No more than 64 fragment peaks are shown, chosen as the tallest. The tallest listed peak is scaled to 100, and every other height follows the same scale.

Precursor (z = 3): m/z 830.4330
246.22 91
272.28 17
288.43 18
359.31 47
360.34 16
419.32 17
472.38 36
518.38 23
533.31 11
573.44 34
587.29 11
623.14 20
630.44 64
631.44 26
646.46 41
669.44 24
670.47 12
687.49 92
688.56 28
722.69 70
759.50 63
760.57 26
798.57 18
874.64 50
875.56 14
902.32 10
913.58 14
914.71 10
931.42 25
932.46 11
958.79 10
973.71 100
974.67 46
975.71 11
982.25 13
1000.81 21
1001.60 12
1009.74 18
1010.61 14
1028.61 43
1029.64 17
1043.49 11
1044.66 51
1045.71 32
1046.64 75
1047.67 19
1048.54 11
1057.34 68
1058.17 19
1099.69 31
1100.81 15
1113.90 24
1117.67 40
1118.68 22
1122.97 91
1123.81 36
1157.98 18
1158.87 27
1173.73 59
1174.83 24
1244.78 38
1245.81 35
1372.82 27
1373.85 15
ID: [+304.2054]-NVQLDVAEAQADDEGGTLIAR
Conf.: 99%
Modifications: an iTRAQ 8-plex tag on the N-terminus
Elemental formula: C97[13C]7H173N30[15N]O39
Monoisotopic mass: 2488.2712 Da
Mass error: +2.4 ppm
Matched intensity: 80%
Backbone bonds with an ion: 18 of 20
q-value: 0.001
Peaks accounted for: y2 246.22 | y3 359.31 | y4 472.38 | y5 573.44 | y6 630.44 | y7 687.49 | y9 931.42 | y10 1046.64 | y11 1117.67 | b1 419.32 | b2 518.38 | b3 646.46 | b4 759.50 | b5 874.64 | b6 973.71 | b7 1044.66 | b8 1173.73 | b9 1244.78 | b10 1372.82 | b11++ 722.69 | b14++ 902.32 | b17++ 1009.74 | b19++ 1122.97 | y7-H2O 669.44 | y8-H2O 798.57 | b18-H2O++ 1057.34 | b9++ or y12++ 623.14 | y9-H2O or y18-H2O++ 913.58 | y3 iso1 360.34 | y6 iso1 631.44 | y7 iso1 688.56 | b4 iso1 760.57 | b5 iso1 875.56 | y9 iso1 932.46 | b6 iso1 974.67 | b7 iso1 1045.71 | y10 iso1 1047.67 | y11 iso1 1118.68 | b8 iso1 1174.83 | b9 iso1 1245.81 | b10 iso1 1373.85

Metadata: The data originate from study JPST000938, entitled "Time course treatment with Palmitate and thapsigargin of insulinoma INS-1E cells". The origin of the sample is Rattus rattus. Experimental condition: material: INS-1E insulinoma cells; strain: INS-1E. Cleaved with trypsin. The mass spectrometer used was LTQ Orbitrap Velos, with CID as the fragmentation method. Fragment m/z values are accurate only to about 0.5.